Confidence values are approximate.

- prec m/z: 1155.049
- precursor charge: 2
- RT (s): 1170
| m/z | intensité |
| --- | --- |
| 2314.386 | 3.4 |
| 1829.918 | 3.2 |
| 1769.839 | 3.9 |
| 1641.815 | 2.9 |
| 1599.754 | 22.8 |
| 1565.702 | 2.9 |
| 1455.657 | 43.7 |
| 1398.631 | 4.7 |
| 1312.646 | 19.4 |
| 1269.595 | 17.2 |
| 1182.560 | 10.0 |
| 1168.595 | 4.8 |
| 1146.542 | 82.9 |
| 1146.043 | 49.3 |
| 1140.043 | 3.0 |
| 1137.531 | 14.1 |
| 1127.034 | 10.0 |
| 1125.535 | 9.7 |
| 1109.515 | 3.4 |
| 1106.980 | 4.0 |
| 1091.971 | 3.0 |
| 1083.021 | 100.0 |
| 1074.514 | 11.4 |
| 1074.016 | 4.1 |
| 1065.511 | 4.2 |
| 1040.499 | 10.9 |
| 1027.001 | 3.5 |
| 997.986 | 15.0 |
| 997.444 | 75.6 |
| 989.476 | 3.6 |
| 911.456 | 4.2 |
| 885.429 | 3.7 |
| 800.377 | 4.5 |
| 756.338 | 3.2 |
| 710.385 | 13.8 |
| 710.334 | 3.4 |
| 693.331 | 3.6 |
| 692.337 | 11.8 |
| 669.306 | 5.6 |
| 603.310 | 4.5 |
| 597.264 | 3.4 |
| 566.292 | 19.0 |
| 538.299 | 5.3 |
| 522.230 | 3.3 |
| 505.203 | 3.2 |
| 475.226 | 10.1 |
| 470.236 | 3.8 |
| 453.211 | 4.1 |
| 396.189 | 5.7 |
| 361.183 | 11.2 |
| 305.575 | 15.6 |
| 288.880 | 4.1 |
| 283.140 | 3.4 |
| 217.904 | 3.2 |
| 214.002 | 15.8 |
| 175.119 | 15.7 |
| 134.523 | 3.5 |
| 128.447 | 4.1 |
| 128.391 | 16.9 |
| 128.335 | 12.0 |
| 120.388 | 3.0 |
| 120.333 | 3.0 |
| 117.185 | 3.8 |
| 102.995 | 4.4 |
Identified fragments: none
Best candidate: not identified

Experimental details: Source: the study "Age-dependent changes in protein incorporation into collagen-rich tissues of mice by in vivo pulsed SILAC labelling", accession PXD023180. Taxon: Mus musculus. Sample conditions: treatment: pulsed SILAC heavy lysine diet. Protease for the digest: trypsin. Method used for fragmentation: HCD.